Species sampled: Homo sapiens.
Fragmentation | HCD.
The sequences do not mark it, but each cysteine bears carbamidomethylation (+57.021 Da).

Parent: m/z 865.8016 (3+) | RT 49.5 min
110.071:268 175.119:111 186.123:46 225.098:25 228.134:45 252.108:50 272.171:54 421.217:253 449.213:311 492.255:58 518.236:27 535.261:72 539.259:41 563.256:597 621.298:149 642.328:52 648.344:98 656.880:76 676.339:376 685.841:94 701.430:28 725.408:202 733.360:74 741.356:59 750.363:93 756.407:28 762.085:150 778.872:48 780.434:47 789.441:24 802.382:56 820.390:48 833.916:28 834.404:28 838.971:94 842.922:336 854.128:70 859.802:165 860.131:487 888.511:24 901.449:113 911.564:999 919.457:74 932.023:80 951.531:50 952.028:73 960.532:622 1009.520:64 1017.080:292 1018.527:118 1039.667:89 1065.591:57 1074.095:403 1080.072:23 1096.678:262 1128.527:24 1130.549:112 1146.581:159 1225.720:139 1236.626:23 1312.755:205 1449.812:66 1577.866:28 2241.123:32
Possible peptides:
1. [Gln->pyro-Glu]-QSLHNIGSVVQHSEGKPLNVTVIR (confidence 99%)
Mods: cyclisation to pyroglutamate on the N-terminus | Elemental formula: C113H187N35O35 | Calculated monoisotopic mass: 2594.3929 Da | Precursor error: -3.8 ppm | Source protein: 26S proteasome non-ATPase regulatory subunit 9 (PSMD9, O00233) | Residues: 171-194 | Organism: Homo sapiens | Observed mass: 2594.383 Da | Order not shown by the fragments: Q1-L3, P17-L18, N19-I23
Marked peaks: 110.071 -> immonium H, 175.119 -> y1, 186.123 -> internal GK, 225.098 -> internal HS, 228.134 -> internal NI, 252.108 -> internal HN, 421.217 -> a4, 449.213 -> b4, 535.261 -> a5, 563.256 -> b5, 642.328 -> b12 2+, 648.344 -> a6, 656.880 -> y12 2+, 676.339 -> b6, 685.841 -> b13 2+, 701.430 -> y6, 725.408 -> y13 2+, 733.360 -> b7, 741.356 -> b14-H2O 2+, 750.363 -> b14 2+, 762.085 -> y21 3+, 778.872 -> b15 2+, 780.434 -> y14-H2O 2+, 789.441 -> y14 2+, 802.382 -> b8-H2O, 820.390 -> b8, 833.916 -> b16-H2O 2+, 834.404 -> b16-NH3 2+, 838.971 -> y15 2+, 842.922 -> b16 2+, 859.802 -> precursor-H2O 3+, 860.131 -> precursor-NH3 3+, 888.511 -> y16 2+, 901.449 -> b9-H2O, 911.564 -> y8, 919.457 -> b9, 932.023 -> y17 2+, 951.531 -> y18-H2O 2+, 952.028 -> y18-NH3 2+, 960.532 -> y18 2+, 1017.080 -> y19 2+, 1018.527 -> b10, 1039.667 -> y9, 1065.591 -> y20-NH3 2+, 1074.095 -> y20 2+, 1096.678 -> y10, 1146.581 -> b11, 1225.720 -> y11, 1312.755 -> y12, 1449.812 -> y13, 1577.866 -> y14